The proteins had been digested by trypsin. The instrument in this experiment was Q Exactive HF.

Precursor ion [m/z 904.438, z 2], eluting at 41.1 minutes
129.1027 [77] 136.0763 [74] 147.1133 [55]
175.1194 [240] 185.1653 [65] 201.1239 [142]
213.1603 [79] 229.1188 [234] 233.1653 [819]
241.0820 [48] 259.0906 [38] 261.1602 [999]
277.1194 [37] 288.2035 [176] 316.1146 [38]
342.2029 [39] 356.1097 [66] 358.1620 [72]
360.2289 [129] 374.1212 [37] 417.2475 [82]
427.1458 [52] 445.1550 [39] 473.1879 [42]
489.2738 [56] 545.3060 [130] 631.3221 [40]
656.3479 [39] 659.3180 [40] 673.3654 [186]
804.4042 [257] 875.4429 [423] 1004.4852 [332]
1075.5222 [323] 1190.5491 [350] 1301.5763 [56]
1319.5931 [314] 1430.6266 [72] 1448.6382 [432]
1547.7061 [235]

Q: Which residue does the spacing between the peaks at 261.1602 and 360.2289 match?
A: The residue mass of valine (V) is 99.0684, which matches the gap of 99.0687.

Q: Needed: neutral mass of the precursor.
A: First m/z − 1.00728, then × 2: 1806.861 Da.

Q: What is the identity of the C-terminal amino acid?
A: R, arginine.

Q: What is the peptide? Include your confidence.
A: FLVEEDAEAMQQELR [very high, 99%]

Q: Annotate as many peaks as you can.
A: y1 (175.12) | y2 (288.20) | y3 (417.25) | y4 (545.31) | y5 (673.37) | y6 (804.40) | y7 (875.44) | y8 (1004.49) | y9 (1075.52) | y10 (1190.55) | y11 (1319.59) | y12 (1448.64) | y13 (1547.71) | b2 (261.16) | b3 (360.23) | b4 (489.27) | y11-H2O (1301.58) | y12-H2O (1430.63) | a2 (233.17) | int(LV-CO) (185.17) | int(VE-CO) (201.12) | int(LV) (213.16) | int(VE) (229.12) | int(EE-H2O) (241.08) | int(EE) (259.09) | int(EDA) (316.11) | int(LVE) (342.20) | int(EED-H2O) (356.11) | int(VEE) (358.16) | int(EED) (374.12) | int(EEDA) (445.16) | int(VEED) (473.19)

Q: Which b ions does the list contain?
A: b2, b3 and b4.

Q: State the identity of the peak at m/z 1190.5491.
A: m/z 1190.5491 is assigned as y10, that is, the last 10 residues (DAEAMQQELR), charge 1+.

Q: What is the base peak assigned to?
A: m/z 261.1602 = b2; the first 2 residues (FL), charge 1+.